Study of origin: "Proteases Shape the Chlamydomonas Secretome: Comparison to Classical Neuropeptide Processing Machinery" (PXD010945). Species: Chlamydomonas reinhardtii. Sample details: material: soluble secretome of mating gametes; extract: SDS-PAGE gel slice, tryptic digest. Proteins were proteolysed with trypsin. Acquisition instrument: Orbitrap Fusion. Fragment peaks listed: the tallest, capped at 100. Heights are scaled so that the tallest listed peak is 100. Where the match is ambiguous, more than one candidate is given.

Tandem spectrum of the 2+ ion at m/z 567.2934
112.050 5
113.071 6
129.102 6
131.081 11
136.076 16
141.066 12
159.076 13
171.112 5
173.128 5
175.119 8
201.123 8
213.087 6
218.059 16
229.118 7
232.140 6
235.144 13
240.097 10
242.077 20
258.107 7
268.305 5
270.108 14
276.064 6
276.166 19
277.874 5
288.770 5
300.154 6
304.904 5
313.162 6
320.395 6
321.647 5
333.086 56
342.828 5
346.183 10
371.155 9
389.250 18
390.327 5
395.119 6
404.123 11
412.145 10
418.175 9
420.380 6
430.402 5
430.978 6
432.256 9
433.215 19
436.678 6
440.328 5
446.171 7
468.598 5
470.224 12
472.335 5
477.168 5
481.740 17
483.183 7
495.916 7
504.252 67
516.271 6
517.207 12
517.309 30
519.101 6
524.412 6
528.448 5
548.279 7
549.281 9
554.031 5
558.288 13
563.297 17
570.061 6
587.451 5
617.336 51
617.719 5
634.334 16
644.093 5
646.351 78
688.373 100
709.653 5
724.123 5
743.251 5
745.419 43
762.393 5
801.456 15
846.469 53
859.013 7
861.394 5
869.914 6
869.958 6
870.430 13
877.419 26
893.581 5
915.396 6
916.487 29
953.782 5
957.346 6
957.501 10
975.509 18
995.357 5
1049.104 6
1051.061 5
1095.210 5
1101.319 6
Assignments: y_1 175.119, y_2 276.166, y_3 389.250, y_4 517.309, y_5 646.351, y_6 745.419, y_7 846.469, y_8 975.509, b_2 159.076, y_8-H2O 957.501, b_2-H2O 141.066, b_3-H2O 270.108, b_4-H2O 371.155, b_5-H2O 470.224, a_2 131.081, parent-H2O++ 558.288
Peptide matches:
1. GTETVEQITR (99%)
Theoretical neutral mass: 1132.5724 Da | Precursor error: -0.1 ppm | Explained intensity: 28% | Cleavages seen: 8 of 9 | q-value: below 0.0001 | Observed mass: 1132.572 Da | Residues whose order the peaks leave open: G1-T2